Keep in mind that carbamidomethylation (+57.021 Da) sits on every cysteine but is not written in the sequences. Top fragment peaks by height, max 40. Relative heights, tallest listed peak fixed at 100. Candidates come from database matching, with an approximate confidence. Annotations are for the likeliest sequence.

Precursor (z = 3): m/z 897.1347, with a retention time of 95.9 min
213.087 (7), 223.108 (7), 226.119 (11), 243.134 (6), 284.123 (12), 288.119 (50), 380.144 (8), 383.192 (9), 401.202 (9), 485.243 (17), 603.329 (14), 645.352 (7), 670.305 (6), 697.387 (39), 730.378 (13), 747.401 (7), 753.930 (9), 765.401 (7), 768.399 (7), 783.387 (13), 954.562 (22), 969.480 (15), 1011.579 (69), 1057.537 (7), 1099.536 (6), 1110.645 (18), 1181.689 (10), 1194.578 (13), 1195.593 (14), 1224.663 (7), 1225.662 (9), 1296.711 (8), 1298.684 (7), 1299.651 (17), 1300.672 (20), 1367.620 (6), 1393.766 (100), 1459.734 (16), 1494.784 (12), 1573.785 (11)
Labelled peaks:
1459.734 y12
730.378 y12^2
1573.785 y13 +N
1300.672 y23-H2O^2
Likeliest peptide: AVDEGYGVIVLNPNENYIEVEKPK
Conf.: about even
Probable co-eluting peptide: SAELPDAVGPIVQLQEK, 2+, precursor 897.49. Ions: b3 288.119, b4 401.202, b8 783.387, y8 954.562, y9 1011.579, y10 1110.645, y11 1181.689, y12 1296.711, y13 1393.766

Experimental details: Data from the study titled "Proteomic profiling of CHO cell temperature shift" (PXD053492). The sample derives from Cricetulus griseus. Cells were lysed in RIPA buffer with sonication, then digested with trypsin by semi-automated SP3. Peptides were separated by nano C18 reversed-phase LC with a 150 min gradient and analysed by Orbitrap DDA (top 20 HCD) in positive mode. Protease for the digest: trypsin. The fragmentation method was HCD, and the measurements were made on Orbitrap Eclipse.